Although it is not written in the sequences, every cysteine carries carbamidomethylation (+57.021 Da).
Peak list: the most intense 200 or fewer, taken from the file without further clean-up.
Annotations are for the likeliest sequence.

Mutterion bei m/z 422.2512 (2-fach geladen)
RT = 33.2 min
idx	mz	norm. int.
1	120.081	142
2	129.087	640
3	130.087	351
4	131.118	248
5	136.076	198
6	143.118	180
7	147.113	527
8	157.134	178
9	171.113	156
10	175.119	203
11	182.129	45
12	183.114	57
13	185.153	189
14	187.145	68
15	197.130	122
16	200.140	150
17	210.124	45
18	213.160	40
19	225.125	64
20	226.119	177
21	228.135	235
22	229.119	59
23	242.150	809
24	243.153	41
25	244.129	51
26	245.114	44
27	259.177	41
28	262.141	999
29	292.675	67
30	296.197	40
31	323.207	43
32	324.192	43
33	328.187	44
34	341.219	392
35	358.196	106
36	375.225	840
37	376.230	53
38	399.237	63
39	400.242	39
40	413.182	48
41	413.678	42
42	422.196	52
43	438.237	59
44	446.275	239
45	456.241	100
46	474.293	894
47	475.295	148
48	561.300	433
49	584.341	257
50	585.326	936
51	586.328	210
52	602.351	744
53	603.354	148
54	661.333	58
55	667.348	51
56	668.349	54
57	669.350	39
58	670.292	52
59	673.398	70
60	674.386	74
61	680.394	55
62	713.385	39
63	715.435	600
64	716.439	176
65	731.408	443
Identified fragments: 130.087 -> y1-NH3, 147.113 -> y1, 200.140 -> int. QV-CO, 213.160 -> int. VI, 228.135 -> int. QV, 229.119 -> int. ID, 242.150 -> b3, 243.153 -> b3+i, 244.129 -> y2-H2O, 245.114 -> y2-NH3, 262.141 -> y2, 292.675 -> y5-H2O²⁺, 328.187 -> int. VID, 341.219 -> int. LQV, 358.196 -> y3-NH3, 375.225 -> y3, 376.230 -> y3+i, 474.293 -> y4, 475.295 -> y4+i, 584.341 -> y5-H2O, 585.326 -> y5-NH3, 586.328 -> y5-NH3+i, 602.351 -> y5, 603.354 -> y5+i, 715.435 -> y6, 716.439 -> y6+i
Sequence: GALQVIDK 99%
Calculated mass: 842.4862 Da; Error: +2.0 ppm; Bonds covered: 6 of 7

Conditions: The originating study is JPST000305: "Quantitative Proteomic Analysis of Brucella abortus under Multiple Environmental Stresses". Taxonomy: Brucella abortus. Experimental condition: strain: 104-M; material: cells. Protein cleavage by trypsin. Instrument for these spectra: Q Exactive.